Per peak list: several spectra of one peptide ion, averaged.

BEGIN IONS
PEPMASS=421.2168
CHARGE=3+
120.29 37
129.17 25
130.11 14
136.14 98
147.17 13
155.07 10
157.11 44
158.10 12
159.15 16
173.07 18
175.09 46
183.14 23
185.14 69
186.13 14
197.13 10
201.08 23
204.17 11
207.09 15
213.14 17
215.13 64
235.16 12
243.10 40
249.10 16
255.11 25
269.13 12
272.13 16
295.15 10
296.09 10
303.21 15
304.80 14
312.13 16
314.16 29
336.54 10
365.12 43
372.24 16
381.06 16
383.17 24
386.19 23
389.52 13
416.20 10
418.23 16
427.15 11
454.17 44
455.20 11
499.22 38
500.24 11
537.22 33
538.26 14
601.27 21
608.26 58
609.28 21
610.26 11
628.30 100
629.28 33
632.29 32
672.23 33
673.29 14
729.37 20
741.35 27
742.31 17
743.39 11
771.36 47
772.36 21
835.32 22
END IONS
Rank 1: LEALYAM(+15.99)AAHR
Confidence: confident, 99%
Also possible: none in contention
PTMs: oxidation on M7; Chemical formula: C55H88N16O16S; Calculated monoisotopic mass: 1260.6285 Da; Intensity explained: 37%; Bonds covered: 9 of 10; Order not fixed by the main ion series: L1-E2
Interpreted peaks: imm(Y) 136.14 | y1-18 157.11 | y1 175.09 | a2 215.13 | b2 243.10 | y2-17 295.15 | y2 312.13 | b3 314.16 | y6^2 336.54 | y3-18 365.12 | y3 383.17 | y7^2 418.23 | b4 427.15 | y4 454.17 | y4 M+1 455.20 | y5 601.27 | y6 672.23 | y6 M+1 673.29 | y7 835.32

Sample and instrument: Species of origin: Zea mays. The fragmentation method was HCD. Fragment tolerance: 0.5 m/z.